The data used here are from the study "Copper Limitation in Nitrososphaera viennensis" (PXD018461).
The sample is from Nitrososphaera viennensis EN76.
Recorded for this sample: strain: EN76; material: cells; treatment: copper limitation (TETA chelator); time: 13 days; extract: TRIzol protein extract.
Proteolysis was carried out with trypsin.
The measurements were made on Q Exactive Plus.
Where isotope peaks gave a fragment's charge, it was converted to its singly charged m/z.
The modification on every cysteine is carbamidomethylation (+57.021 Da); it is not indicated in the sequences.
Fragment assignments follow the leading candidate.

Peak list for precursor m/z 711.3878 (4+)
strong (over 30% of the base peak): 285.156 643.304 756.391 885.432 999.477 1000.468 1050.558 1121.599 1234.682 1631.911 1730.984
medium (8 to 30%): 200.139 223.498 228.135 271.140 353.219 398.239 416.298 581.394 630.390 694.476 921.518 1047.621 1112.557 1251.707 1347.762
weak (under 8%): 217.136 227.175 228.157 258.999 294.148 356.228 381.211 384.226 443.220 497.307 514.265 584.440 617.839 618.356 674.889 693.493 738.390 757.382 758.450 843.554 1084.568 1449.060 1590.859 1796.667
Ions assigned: [(416.298, "y3"), (630.390, "y5"), (758.450, "y6"), (921.518, "y7"), (1050.558, "y8"), (1121.599, "y9"), (1234.682, "y10"), (617.839, "y10++"), (1347.762, "y11"), (1631.911, "y14"), (1730.984, "y15"), (514.265, "b4"), (643.304, "b5"), (756.391, "b6"), (885.432, "b7"), (443.220, "b7++"), (999.477, "b8"), (1112.557, "b9"), (200.139, "y3-NH3++"), (1590.859, "b14-H2O"), (1084.568, "a9"), (227.175, "int LL"), (228.135, "int NI"), (271.140, "int VGN"), (285.156, "int GNL"), (384.226, "int NIVG"), (398.239, "int GNLL")]
Candidate sequences:
#1 ERDLELENIVGNLLIAEYQVDKLR | 0.99
Modifications: none
Molecular formula: C125H208N34O41
Monoisotopic mass: 2841.5236 Da
Precursor error: -0.5 ppm
Share of listed intensity explained: 80%
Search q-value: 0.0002
Source protein: Uncharacterized protein (NVIE_025950, A0A060HTV4)
Measured neutral mass: 2841.522 Da